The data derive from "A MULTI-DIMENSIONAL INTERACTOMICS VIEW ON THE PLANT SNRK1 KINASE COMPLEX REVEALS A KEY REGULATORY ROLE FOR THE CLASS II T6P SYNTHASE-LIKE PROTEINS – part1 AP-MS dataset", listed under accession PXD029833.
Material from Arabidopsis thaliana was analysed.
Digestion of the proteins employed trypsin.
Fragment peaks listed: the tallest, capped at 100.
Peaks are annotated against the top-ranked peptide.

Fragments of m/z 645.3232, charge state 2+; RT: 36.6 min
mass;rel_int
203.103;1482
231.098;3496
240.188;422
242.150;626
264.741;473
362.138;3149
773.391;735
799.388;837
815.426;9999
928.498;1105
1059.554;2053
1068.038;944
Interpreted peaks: a2 203.10 | b2 231.10 | b3 362.14 | y7 815.43 | y9 1059.55
Sequence: TEMIPTEEALR (0.90)
PTMs: none
Molecular formula: C54H92N14O20S
Calculated mass: 1288.6333 Da
Precursor mass error: -1.1 ppm
Intensity explained: 80%
Backbone bonds with an ion: 3 of 10
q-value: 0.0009
Precursor neutral mass: 1288.632 Da
Residues the ladder does not order: T1-E2, P5-R11